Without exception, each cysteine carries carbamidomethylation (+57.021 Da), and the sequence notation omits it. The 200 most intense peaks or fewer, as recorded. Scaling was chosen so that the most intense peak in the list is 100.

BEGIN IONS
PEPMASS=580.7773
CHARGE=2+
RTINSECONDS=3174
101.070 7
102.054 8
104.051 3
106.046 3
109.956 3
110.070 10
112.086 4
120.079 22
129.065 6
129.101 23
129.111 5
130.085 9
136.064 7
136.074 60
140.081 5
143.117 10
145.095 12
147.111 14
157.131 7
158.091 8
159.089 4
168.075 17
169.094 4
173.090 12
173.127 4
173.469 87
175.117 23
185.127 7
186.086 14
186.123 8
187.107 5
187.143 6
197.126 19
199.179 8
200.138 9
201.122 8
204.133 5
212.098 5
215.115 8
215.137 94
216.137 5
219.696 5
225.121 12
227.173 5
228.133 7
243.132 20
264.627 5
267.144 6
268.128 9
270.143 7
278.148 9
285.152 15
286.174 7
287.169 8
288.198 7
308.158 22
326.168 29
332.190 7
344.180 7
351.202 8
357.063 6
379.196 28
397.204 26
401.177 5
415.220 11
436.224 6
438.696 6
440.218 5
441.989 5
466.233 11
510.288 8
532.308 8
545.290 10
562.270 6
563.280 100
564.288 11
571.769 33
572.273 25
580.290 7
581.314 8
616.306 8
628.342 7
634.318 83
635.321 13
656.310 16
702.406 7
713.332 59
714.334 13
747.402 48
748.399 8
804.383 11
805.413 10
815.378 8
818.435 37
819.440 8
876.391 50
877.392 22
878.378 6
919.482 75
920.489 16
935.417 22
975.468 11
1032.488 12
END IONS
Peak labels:
175.117 y1+
436.224 y3+
656.310 y5+
713.332 y6+
876.391 y7+
438.696 y7++
975.468 y8+
1032.488 y9+
186.086 b2+
285.152 b3+
562.270 b6+
168.075 b2-H2O+
267.144 b3-H2O+
268.128 b3-NH3+
101.070 a1+
158.091 a2+
571.769 p-H2O++
112.086 Imm-R-NH3
120.079 Imm-F
129.111 Imm-R
136.074 Imm-Y
572.273 p-H2O++ iso1
714.334 y6+ iso1
877.392 y7+ iso1
Best hit: QGVYGGYFNR
Confidence in the match: 99%
Next best: nothing close
Mods: none; Calculated mass: 1159.5411 Da; Mass error: -0.9 ppm; Bonds covered: 8 of 9; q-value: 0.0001; Source protein: Eukaryotic translation initiation factor 3 subunit C (EIF3C, A0A498MRL6); Position in protein: 881-890; Taxon: Labeo rohita; Measured neutral mass: 1159.540 Da
Likely co-fragmented peptide: EITALAPSTMK (2+), giving y1+ 147.111, b2+ 243.132, b3+ 344.180, y3+ 379.196, y4+ 466.233, y5+ 563.280, y6+ 634.318, y7+ 747.402, y8+ 818.435, y9+ 919.482

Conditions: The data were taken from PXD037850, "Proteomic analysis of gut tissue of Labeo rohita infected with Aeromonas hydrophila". The material is from Labeo rohita. SDS lysis, FASP trypsin digestion, C18 tip cleanup; 1 ug peptides on Easy-nLC 1200 with Orbitrap Fusion, 120 min gradient, DDA, label-free quantification. Sample conditions: material: intestine tissue; treatment: vehicle (PBS injection); time: 48 hours post infection. The peptides result from digestion with trypsin. Instrument: Orbitrap Fusion; fragmentation: HCD.